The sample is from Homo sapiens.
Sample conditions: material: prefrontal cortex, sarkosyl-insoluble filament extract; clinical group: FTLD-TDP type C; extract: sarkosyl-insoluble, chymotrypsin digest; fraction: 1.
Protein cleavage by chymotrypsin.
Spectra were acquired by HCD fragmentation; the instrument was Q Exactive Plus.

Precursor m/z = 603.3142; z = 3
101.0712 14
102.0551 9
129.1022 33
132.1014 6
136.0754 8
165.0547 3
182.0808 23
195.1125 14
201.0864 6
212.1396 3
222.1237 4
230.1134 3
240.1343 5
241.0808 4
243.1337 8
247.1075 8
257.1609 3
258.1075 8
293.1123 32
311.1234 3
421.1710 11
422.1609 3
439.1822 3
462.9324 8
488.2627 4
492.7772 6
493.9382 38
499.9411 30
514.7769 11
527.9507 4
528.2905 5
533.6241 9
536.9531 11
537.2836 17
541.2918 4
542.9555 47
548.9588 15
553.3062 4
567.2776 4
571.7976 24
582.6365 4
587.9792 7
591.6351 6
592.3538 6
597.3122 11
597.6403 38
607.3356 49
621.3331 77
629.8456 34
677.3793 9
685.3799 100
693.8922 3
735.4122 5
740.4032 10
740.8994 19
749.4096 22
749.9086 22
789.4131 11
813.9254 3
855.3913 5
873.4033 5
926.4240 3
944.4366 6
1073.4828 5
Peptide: GERRVTVTEGGVKQEY
Estimated confidence: 90%
PTMs: none
Chemical formula: C76H126N24O27
Error: -0.9 ppm
Cleavages seen: 7 of 15
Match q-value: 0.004
Protein: RNA 2'-O-methyltransferase FBLL1 (FBLL1, A6NHQ2)
Position in protein: 131-146
Protein's organism: Homo sapiens
Measured neutral mass: 1806.921 Da
Peak labels:
Imm-Q 101.0712
Imm-E 102.0551
Imm-Y 136.0754
y1 182.0808
internal QE-CO 230.1134
internal KQ 257.1609
internal QE 258.1075
y2-H2O 293.1123
y2 311.1234
y3-H2O 421.1710
y3 439.1822
b9++ 514.7769
y14+++ 541.2918
y4 567.2776
b11++ 571.7976
prec-H2O+++ 597.3122
prec-NH3+++ 597.6403
b12++ 621.3331
b13++ 685.3799
b14-H2O++ 740.4032
b14-NH3++ 740.8994
b14++ 749.4096
b14++ M+1 749.9086
b15++ 813.9254